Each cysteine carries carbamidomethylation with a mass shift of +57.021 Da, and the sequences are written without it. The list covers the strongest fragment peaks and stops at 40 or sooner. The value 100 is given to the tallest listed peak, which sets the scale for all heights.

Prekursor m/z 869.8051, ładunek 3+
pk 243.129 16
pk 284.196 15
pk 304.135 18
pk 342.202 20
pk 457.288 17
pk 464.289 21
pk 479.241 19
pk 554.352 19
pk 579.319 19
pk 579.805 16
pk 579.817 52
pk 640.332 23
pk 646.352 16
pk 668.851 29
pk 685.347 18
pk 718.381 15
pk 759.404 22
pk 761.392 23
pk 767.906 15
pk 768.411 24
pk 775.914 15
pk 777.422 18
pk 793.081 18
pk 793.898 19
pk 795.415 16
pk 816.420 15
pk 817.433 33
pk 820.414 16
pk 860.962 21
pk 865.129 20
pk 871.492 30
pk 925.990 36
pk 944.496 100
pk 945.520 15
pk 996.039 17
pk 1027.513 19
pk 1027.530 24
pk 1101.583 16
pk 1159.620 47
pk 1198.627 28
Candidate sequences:
1) LVEIVGM[Oxidation]HDLGVGITLGAHQSIGFK | 0.90
Modifications: oxidation on M7
Molecular formula: C117H191N31O34S
Theoretical neutral mass: 2606.3890 Da
Intensity explained: 36%
Source protein: Very long-chain specific acyl-CoA dehydrogenase, mitochondrial (ACADVL, P49748)
Position in protein: 163-187
Residues the ladder does not order: L1-E3, I4-V5, G6-V12, A18-S21, I22-K25
Ions assigned:
304.14 internal VGM[Oxidation]
342.20 b3
464.29 y4
554.35 b5
579.82 y11^2
640.33 b12^2
668.85 b13^2
775.91 b15^2
860.96 b17^2
944.50 y9
1027.53 y20^2

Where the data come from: The biological source of the sample is Homo sapiens. Sample details: material: esophagogastric junction tissue. Digest: trypsin. Analysis was carried out on autoflex.